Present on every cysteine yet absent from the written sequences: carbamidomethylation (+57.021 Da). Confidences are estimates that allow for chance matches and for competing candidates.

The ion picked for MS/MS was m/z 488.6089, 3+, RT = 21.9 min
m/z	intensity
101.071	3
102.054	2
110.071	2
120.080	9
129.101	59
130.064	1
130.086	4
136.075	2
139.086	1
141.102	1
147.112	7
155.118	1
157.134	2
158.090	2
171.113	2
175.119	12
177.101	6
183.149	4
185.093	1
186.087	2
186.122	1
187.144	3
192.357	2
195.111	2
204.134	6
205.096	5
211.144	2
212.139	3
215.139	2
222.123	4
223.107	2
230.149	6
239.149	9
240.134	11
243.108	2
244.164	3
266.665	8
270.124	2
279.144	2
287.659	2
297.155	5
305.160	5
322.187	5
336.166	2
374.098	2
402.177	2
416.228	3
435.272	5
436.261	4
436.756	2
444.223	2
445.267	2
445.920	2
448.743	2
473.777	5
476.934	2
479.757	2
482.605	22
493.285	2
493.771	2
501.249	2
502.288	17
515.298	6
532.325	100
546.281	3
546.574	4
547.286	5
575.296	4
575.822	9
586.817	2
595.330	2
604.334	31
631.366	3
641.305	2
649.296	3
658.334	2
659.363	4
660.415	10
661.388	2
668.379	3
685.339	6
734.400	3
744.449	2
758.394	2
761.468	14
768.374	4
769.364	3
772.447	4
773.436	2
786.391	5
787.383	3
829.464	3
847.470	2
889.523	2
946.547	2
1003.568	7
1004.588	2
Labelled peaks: a1 = 101.071; b2-H2O(2+) = 120.080; y1-NH3 = 158.090; y1 = 175.119; internal GF-CO = 177.101; internal PI-CO = 183.149; internal GQ = 186.087; internal KG = 186.122; internal GF = 205.096; internal PI = 211.144; internal TK-H2O = 212.139; b4-H2O(2+) = 222.123; internal TK = 230.149; b2-H2O = 239.149; b2-NH3 = 240.134; internal GGQ = 243.108; y4(2+) = 266.665; b6-H2O(2+) = 279.144; b3-NH3 = 297.155; y2-NH3 = 305.160; y2 = 322.187; y3 = 435.272; y7-H2O(2+) = 436.261; y7-NH3(2+) = 436.756; b4-NH3 = 444.223; y7(2+) = 445.267; y12(3+) = 445.920; y8(2+) = 473.777; prec-H2O(3+) = 482.605; y9-H2O(2+) = 493.285; y9-NH3(2+) = 493.771; b5-NH3 = 501.249; y9(2+) = 502.288; y4-NH3 = 515.298; y4 = 532.325; b6 = 575.296; y10(2+) = 575.822; y11-H2O(2+) = 595.330; y11(2+) = 604.334; y5 = 660.415; y12(2+) = 668.379; b7-H2O = 685.339; y6 = 761.468; b8-H2O = 786.391; y7 = 889.523; y8 = 946.547; y9 = 1003.568
First choice: QKGFGGQTKPIFR (confidence 99%)
Modified residues: none | Theoretical neutral mass: 1462.8045 Da | Precursor error: +0.3 ppm | Order not shown by the fragments: none

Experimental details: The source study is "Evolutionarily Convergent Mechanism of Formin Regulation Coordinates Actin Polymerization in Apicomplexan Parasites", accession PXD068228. Sample source (organism): Toxoplasma gondii ME49. Recorded for this sample: strain: ME49; extract: in-gel tryptic digest. The peptides come from proteins digested with trypsin. Measurements were performed with Orbitrap Eclipse as the instrument.